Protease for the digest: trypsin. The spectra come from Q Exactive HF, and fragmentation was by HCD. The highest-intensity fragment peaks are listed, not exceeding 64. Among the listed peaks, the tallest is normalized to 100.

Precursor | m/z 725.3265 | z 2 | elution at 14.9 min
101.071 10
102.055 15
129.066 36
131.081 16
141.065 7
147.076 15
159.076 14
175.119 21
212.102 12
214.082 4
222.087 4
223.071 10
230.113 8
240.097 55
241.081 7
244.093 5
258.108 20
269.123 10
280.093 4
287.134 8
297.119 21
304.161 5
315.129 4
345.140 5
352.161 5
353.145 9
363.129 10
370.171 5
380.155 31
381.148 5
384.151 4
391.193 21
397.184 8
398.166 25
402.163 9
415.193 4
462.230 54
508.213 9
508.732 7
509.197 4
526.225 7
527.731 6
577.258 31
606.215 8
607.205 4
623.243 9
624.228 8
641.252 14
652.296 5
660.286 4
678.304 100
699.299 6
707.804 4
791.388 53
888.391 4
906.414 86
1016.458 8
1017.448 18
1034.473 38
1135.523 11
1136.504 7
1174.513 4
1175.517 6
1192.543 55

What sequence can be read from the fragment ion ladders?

Charge 2+ and m/z 725.3265 put the neutral mass of the precursor at 1448.638 Da.

The y series goes from the C-terminus, and its starting value is water plus a proton (19.018):
y1 175.119: +156.101 = R
y2 304.161: +129.042 = E
y3 391.193: +87.032 = S
y4 462.230: +71.037 = A
y5 577.258: +115.028 = D
y6 678.304: +101.046 = T
y7 791.388: +113.084 = L/I
y8 906.414: +115.026 = D
y9 1034.473: +128.059 = Q
y10 1135.523: +101.050 = T
y11 1192.543: +57.020 = G
From the last y ion up to MH+: 257.10 = a gap, perhaps A + W, or E + Q

Stepping through the b ions from the N-terminus, beginning from a proton (1.007):
b2 258.108: +257.101 = a gap, perhaps A + W, or E + Q
b3 315.129: +57.021 = G

Result: [gap 257.101]GTQDLTDASER, incomplete where a mass is shown. Leu and Ile weigh the same, so both are written L.

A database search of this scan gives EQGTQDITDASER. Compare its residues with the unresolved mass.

257.101: EQ, 257.101 by calculation
Its calculated mass is 1448.638 Da, and the precursor gives 1448.638.

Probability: 99%
Peak identities:
* 678.304 = y6
* 906.414 = y8
* 240.097 = b2-H2O
* 1192.543 = y11
* 462.230 = y4
* 791.388 = y7
* 1034.473 = y9
* 577.258 = y5
* 398.166 = b4-H2O
* 175.119 = y1
* 391.193 = y3
* 297.119 = b3-H2O
* 258.108 = b2
* 1017.448 = y9-NH3
* 131.081 = int(GT-CO)
* 102.055 = a1
* 641.252 = b6-H2O
* 159.076 = int(GT)
* 1135.523 = y10
* 101.071 = imm Q
* 402.163 = int(GTQD)
* 230.113 = a2
* 287.134 = a3
* 1016.458 = y9-H2O
* 526.225 = b5-H2O
* 141.065 = int(GT-H2O)
* 241.081 = b2-NH3
* 508.732 = y9-H2O^2
* 1175.517 = y11-NH3
* 244.093 = int(QD)
* 304.161 = y2
* 345.140 = int(TQD)
* 652.296 = y12-NH3^2
* 315.129 = b3
* 415.193 = int(QGTQ)